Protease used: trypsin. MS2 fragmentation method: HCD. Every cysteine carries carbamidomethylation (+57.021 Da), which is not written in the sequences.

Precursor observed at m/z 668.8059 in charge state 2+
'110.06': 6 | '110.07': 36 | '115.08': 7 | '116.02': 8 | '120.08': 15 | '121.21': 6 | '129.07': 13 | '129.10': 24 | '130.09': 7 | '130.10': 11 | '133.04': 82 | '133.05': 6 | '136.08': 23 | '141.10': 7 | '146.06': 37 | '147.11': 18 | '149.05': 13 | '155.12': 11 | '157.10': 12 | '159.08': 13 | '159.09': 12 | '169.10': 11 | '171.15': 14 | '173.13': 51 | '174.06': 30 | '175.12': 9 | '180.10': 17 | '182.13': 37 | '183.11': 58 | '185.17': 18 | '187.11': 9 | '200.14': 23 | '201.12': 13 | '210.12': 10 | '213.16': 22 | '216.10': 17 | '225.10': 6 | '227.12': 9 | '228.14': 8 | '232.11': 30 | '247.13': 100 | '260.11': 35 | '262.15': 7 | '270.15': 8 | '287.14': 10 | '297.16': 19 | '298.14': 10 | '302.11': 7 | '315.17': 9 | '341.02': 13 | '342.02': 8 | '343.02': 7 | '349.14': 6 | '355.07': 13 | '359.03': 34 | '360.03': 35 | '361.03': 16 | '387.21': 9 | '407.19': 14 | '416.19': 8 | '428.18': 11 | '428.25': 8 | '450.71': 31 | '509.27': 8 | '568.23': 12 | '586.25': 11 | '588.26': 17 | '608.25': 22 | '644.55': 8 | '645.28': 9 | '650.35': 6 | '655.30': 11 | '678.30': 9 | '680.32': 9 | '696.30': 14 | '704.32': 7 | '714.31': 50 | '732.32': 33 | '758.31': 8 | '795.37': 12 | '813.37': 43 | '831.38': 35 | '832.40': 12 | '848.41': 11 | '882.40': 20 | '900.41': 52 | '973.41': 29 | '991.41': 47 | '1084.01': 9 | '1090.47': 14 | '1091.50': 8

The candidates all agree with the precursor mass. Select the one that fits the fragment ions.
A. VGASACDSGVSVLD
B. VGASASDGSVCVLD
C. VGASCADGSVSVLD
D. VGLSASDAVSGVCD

B, sequence VGASASDGSVCVLD. The counts of b and y ions that match are 6 for A, 9 for B, 6 for C and 2 for D.

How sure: high, 99%
Assigned peaks: y2 247.13, b2 157.10, b3 228.14, b4 315.17, b7 588.26, b8 645.28, b9 732.32, b10 831.38, b11 991.41, b3-H2O 210.12, b4-H2O 297.16, b9-H2O 714.31, b10-H2O 813.37, b11-H2O 973.41, a2 129.10, a3 200.14, a9 704.32, internal GAS 216.10, internal GASA 287.14, immonium C(cam) 133.04